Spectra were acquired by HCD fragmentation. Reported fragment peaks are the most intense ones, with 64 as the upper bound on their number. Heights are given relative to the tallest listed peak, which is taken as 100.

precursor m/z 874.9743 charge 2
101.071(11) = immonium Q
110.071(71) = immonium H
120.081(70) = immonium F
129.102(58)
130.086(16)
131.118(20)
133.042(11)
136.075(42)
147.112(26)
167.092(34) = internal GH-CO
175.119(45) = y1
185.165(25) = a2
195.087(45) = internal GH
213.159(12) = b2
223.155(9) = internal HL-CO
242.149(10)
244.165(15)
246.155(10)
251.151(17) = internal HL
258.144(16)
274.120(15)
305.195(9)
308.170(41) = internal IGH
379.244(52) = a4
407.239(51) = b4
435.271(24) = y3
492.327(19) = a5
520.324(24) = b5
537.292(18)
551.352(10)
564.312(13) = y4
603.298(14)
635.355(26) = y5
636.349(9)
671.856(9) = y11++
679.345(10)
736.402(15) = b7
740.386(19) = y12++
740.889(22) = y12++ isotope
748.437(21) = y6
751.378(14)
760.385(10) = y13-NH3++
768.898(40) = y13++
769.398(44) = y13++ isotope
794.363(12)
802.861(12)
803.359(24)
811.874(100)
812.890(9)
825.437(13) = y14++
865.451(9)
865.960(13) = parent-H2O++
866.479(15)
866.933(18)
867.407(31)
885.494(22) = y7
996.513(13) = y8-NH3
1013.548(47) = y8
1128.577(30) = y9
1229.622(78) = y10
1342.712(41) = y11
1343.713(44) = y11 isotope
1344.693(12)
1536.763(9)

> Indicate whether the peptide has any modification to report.
No, none to report.

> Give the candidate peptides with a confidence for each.
- VIGHLTDQHLAEFLR - 0.99